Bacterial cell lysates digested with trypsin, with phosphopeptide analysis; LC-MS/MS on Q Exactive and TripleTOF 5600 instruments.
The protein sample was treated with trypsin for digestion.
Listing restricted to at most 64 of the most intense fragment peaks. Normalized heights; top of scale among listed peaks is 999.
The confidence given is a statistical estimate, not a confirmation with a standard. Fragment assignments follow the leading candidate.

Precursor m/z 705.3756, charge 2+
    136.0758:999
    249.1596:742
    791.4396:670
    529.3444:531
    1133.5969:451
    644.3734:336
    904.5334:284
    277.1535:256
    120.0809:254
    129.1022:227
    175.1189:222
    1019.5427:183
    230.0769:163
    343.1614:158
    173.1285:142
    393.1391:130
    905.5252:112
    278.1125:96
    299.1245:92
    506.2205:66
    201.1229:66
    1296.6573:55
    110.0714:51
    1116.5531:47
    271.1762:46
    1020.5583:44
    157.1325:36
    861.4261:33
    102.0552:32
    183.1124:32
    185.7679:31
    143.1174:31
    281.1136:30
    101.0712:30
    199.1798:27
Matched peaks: 175.12 (y1), 529.34 (y5), 644.37 (y6), 791.44 (y7), 904.53 (y8), 1019.54 (y9), 1133.60 (y10), 1296.66 (y11), 277.15 (b2), 506.22 (b4), 271.18 (y2-NH3), 1116.55 (y10-NH3), 249.16 (a2), 230.08 (internal ND), 278.11 (internal YN), 343.16 (internal NDL), 393.14 (internal YND), 120.08 (immonium F), 136.08 (immonium Y), 905.53 (y8 M+1), 1020.56 (y9 M+1)
Sequences that fit: {"LYNDLFDGAIIR": 0.50, "LYNDLFDGALIR": 0.50}
Leucine and isoleucine cannot be told apart here.